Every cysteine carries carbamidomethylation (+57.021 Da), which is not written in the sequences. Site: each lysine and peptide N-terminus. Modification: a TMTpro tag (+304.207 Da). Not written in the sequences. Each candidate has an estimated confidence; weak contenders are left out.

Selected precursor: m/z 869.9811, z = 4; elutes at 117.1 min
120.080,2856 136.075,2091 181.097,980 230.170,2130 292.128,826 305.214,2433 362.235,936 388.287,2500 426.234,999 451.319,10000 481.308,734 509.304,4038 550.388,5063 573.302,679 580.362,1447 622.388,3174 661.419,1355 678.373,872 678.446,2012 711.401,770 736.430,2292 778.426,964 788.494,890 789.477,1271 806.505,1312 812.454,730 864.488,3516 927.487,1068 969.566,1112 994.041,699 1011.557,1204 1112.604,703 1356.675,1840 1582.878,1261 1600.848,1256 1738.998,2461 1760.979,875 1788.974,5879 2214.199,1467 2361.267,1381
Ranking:
1) GFLNQFTEDKPTLNFFYQQVK, 99%
Calculated mass: 3475.8962 Da
Error: -0.2 ppm
Intensity explained: 80%
Backbone bonds with an ion: 17 of 20
Source protein: Focal adhesion kinase 1 (Ptk2, P34152)
Protein positions: 132-152
Precursor neutral mass: 3475.895 Da
Stretches of unproven order: E8-D9, P11-T12, L13-N14
Explained peaks: 451.32 (y1) | 1788.97 (b10) | 550.39 (y2) | 509.30 (b2) | 864.49 (b5) | 622.39 (b3) | 120.08 (F immonium) | 305.21 (intact tag) | 736.43 (b4) | 136.08 (Y immonium) | 678.45 (y3) | 1356.68 (b9) | 2214.20 (b14) | 2361.27 (b15) | 661.42 (y3-NH3) | 806.51 (y4) | 789.48 (y4-NH3) | 1011.56 (b6) | 969.57 (y5) | 426.23 (internal PTLN) | 778.43 (internal TEDK) | 362.24 (b1) | 788.49 (y4-H2O) | 1760.98 (a10) | 292.13 (internal YQ) | 481.31 (a2) | 1112.60 (b7) | 994.04 (b12++) | 573.30 (internal PTLNF)

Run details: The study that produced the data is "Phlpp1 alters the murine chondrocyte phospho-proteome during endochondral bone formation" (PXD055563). Derived from Mus musculus. Sample details: material: chondrocytes; extract: total protein (unenriched); fraction: 09. Protease for the digest: trypsin. Source instrument: Orbitrap Fusion Lumos.